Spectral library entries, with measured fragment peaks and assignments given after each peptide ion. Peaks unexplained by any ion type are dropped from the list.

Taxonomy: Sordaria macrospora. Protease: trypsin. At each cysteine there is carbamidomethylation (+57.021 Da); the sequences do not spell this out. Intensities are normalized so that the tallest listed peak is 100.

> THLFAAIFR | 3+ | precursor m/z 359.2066
86.097	80	immonium L/I
110.071	6	immonium H
112.087	1	immonium R-NH3
120.081	25	immonium F
157.133	13	int. AI-CO
158.092	7	y1-NH3
175.119	36	y1
185.128	3	int. AI
211.118	1	a2
218.139	3	y3²⁺
221.104	2	b2-H2O
223.154	2	int. HL-CO
233.165	6	int. LF-CO
239.114	37	b2
251.151	6	int. HL
261.161	3	int. LF
305.160	19	y2-NH3
322.187	100	y2
334.187	4	b3-H2O
352.198	48	b3
398.218	2	int. HLF
418.241	2	y3-NH3
435.272	68	y3
471.270	6	a4
481.253	1	b4-H2O
489.279	1	y4-NH3
499.266	25	b4
506.309	33	y4
542.307	6	a5
552.288	5	b5-H2O
570.303	26	b5
577.343	4	y5
623.327	5	b6-H2O
641.341	13	b6
Assignment confidence: high, 99%

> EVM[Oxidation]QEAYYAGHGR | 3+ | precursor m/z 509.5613
110.070	8	immonium H
129.065	2	int. AG
136.076	100	immonium Y
173.092	4	int. EA-CO
175.119	8	y1
185.104	2	y3²⁺
201.087	4	int. EA
201.123	30	a2
207.113	10	int. AY-CO
229.118	5	b2
232.140	10	y2
235.107	4	int. AY
240.097	3	int. QE-H2O
258.109	4	int. QE
276.100	11	int. M[Oxidation]Q
329.146	3	int. QEA
358.143	26	b3-H2O
369.200	13	y3
375.168	4	int. VM[Oxidation]Q
405.143	3	int. M[Oxidation]QE
426.221	54	y4
476.182	8	int. M[Oxidation]QEA
480.235	2	y5-NH3
497.258	79	y5
660.321	52	y6
823.386	32	y7
894.424	15	y8
1023.468	3	y9
Assignment confidence: high, 99%

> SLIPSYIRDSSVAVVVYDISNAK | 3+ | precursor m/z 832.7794
171.149	9	int. VV-CO
173.128	63	a2
199.144	10	int. VV
201.123	82	b2
218.150	8	y2
314.207	14	b3
332.191	16	y3
402.196	4	y4-NH3
419.223	27	y4
532.310	28	y5
647.338	33	y6
810.399	100	y7
909.466	84	y8
991.491	6	y9-NH3
1008.543	55	y9
1092.083	28	y20²⁺
1107.591	20	y10
1175.604	71	b22²⁺
1178.630	7	y11
1318.688	5	b12
1389.716	14	b13
1488.777	6	b14
Assignment confidence: high, 99%

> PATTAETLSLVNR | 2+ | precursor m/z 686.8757
141.102	47	a2
169.097	69	b2
173.092	6	int. AT
175.119	6	y1
185.092	9	int. TT-H2O
201.086	2	int. AE
203.102	3	int. TT
242.150	2	a3
252.134	14	b3-H2O
270.144	34	b3
272.136	3	y2-NH3
289.161	9	y2
302.134	2	int. TAE
343.198	2	a4
353.182	16	b4-H2O
371.194	11	b4
388.231	9	y3
403.182	3	int. TTAE
414.233	6	a5
424.219	11	b5-H2O
442.229	5	b5
501.314	12	y4
571.270	6	b6
588.345	41	y5
654.307	6	b7-H2O
672.316	2	b7
677.867	12	precursor-H2O²⁺
701.428	38	y6
767.395	2	b8-H2O
802.477	77	y7
913.503	9	y8-H2O
914.493	3	y8-NH3
931.520	84	y8
984.545	4	y9-H2O
1002.557	100	y9
1085.594	4	y10-H2O
1103.607	65	y10
1204.653	87	y11
1275.690	35	y12
Assignment confidence: high, 99%